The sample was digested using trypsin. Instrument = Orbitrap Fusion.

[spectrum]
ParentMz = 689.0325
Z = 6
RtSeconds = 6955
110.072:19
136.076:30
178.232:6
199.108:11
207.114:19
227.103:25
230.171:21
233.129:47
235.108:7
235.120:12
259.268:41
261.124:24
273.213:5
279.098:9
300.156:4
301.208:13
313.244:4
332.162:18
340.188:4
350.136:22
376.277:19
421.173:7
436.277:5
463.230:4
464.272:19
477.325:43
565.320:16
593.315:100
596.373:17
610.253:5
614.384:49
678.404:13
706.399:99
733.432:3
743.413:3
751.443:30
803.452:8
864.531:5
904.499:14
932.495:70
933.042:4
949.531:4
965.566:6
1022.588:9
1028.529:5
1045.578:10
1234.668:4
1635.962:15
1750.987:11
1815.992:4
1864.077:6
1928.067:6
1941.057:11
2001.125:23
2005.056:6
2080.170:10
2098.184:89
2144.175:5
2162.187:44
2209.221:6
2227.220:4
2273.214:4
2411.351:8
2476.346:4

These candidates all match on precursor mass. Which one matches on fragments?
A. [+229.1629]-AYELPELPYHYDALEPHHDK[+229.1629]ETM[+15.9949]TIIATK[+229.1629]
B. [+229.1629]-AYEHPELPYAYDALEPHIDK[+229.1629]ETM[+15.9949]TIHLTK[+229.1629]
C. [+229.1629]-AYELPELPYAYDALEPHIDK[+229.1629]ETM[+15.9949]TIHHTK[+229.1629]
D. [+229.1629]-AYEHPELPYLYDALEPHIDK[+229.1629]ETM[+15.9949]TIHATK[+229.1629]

The peptide is [+229.1629]-AYELPELPYAYDALEPHIDK[+229.1629]ETM[+15.9949]TIHHTK[+229.1629] (C). Matched b and y ions: 9 for A, 5 for B, 14 for C and 6 for D.

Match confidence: near certain
Fragment ions:
376.277  y1
477.325  y2
614.384  y3
751.443  y4
864.531  y5
1928.067  y12
2162.187  y14
301.208  b1
464.272  b2
593.315  b3
706.399  b4
803.452  b5
932.495  b6
1045.578  b7
596.373  y3-H2O
733.432  y4-H2O
1635.962  y10-CH4SO
1750.987  y11-CH4SO
1864.077  y12-CH4SO
2001.125  y13-CH4SO
2098.184  y14-CH4SO
2144.175  y14-H2O
2227.220  y15-CH4SO
2273.214  y15-H2O
2411.351  y17-CH4SO
273.213  a1
436.277  a2
565.320  a3
678.404  a4
904.499  a6
199.108  int PE-CO
207.114  int YA-CO
227.103  int PE
233.129  int PY-CO
235.108  int YA
235.120  int PH
261.124  int PY
279.098  int YD
300.156  int DAL
332.162  int PYA
340.188  int ELP
350.136  int AYD
421.173  int AYDA
463.230  int PHID
610.253  int PYAYD
949.531  int PHIDK[+229.1629]E
110.072  immonium H
136.076  immonium Y
230.171  intact tag